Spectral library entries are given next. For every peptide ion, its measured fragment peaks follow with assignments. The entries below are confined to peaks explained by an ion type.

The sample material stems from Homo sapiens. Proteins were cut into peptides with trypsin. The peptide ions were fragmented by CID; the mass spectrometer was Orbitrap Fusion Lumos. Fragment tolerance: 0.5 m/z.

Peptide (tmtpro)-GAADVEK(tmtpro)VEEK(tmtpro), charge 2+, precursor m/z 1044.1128
- 362.41; 17 b1
- 405.24; 16 a2
- 451.35; 22 y1
- 580.32; 27 y2
- 619.40; 50 b4
- 709.37; 48 y3
- 735.06; 45 y7 2+
- 754.46; 13 b9 2+
- 783.71; 15 y8-H2O 2+
- 792.59; 42 y8 2+
- 808.53; 26 y4
- 818.98; 49 b10 2+ or y9-H2O 2+
- 847.54; 47 b6
- 863.65; 11 y10 2+
- 1035.12; 47 parent-H2O 2+
- 1240.87; 63 y5
- 1241.84; 19 y5 isotope
- 1279.76; 35 b7
- 1350.90; 19 a8
- 1369.80; 22 y6
- 1378.82; 59 b8
- 1468.94; 100 y7
- 1469.96; 20 y7 isotope
- 1507.92; 36 b9
- 1583.82; 21 y8
- 1584.81; 12 y8 isotope
- 1636.89; 53 b10
- 1637.78; 23 b10 isotope
- 1654.97; 12 y9
Match probability: 99%

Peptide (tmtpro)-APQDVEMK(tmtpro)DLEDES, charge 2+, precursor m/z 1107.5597
- 376.21; 20 b1
- 377.21; 5 b1 isotope
- 716.47; 28 b4
- 717.42; 10 b4 isotope
- 812.23; 66 b9 2+
- 815.54; 5 b5
- 944.37; 13 b6
- 945.44; 8 b6 isotope
- 990.90; 100 b12 2+
- 1055.47; 64 b13 2+
- 1075.47; 4 b7
- 1139.58; 7 y7
- 1270.62; 7 y8
- 1381.68; 4 y9-H2O
- 1399.63; 4 y9
- 1490.79; 4 b8-NH3
- 1498.68; 9 y10
- 1604.72; 3 b9-H2O
- 1605.82; 6 b9-NH3
- 1821.85; 8 y13-NH3
- 1838.87; 7 y13
Match probability: 99%

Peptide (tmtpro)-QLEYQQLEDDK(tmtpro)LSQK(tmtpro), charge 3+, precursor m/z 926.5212
- 433.33; 32 b1
- 451.28; 73 y1
- 452.45; 19 y1 isotope
- 579.42; 26 y2
- 606.32; 67 y5 2+
- 663.96; 93 y6 2+
- 666.41; 61 y3
- 667.56; 22 y3 isotope
- 675.44; 36 b3
- 721.51; 49 y7 2+
- 779.54; 27 y4
- 838.50; 23 b4
- 842.79; 31 y9 2+
- 906.72; 37 y10 2+
- 920.60; 20 parent-H2O 3+
- 966.50; 29 b5
- 970.47; 26 y11 2+
- 1000.16; 78 b11 2+
- 1052.27; 81 y12 2+
- 1056.65; 61 b12 2+
- 1091.31; 26 b13-H2O 2+
- 1094.61; 19 b6
- 1100.24; 52 b13 2+
- 1116.77; 33 y13 2+
- 1155.31; 38 b14-H2O 2+
- 1164.40; 99 b14 2+
- 1173.44; 100 y14 2+
- 1207.68; 28 b7
- 1326.75; 23 y6
- 1336.73; 58 b8
- 1451.77; 49 b9
- 1452.85; 36 b9 isotope
- 1566.77; 85 b10
- 1567.67; 19 b10 isotope
Match probability: 99%

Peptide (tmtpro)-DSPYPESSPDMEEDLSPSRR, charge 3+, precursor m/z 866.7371
- 358.42; 52 y6 2+
- 415.99; 11 y7 2+
- 420.22; 21 b1
- 480.41; 14 y8 2+
- 498.30; 7 y4-NH3
- 507.28; 10 b2
- 585.33; 8 y5-NH3
- 610.50; 91 y10 2+
- 667.88; 6 y11 2+
- 715.46; 11 y6
- 716.40; 13 y12 2+
- 739.39; 6 a4
- 760.16; 7 y13 2+
- 767.39; 37 b4
- 768.39; 15 b4 isotope
- 794.59; 5 y14-H2O 2+
- 803.31; 23 y14 2+
- 813.34; 5 y7-NH3
- 830.46; 5 y7
- 916.63; 13 y16 2+
- 993.48; 20 b6
- 994.46; 11 b6 isotope
- 998.27; 6 y17 2+
- 1046.76; 18 y18 2+
- 1090.29; 100 y19 2+
- 1091.03; 32 b17 2+
- 1149.57; 5 b8-H2O
- 1167.57; 10 b8
- 1168.54; 6 b8 isotope
- 1202.56; 5 y10-NH3
- 1212.84; 28 b19 2+
- 1379.62; 26 b10
- 1380.63; 17 b10 isotope
- 1414.62; 5 y12-NH3
- 1883.67; 8 b14
- 1884.72; 11 b14 isotope
Match probability: 99%

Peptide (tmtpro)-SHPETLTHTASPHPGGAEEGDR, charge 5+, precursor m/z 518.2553
- 175.16; 3 y1
- 347.20; 3 y3
- 444.28; 100 y9 2+
- 476.24; 4 y4
- 511.27; 69 b2-H2O
- 529.31; 24 b2
- 530.35; 5 b2 isotope
- 552.55; 31 y11-H2O 2+
- 567.89; 53 b13 3+
- 604.39; 16 b8 2+
- 640.46; 7 y13 2+
- 690.93; 11 y14 2+
- 733.44; 7 y7
- 790.29; 5 y8
- 887.37; 3 y9
Match probability: 99%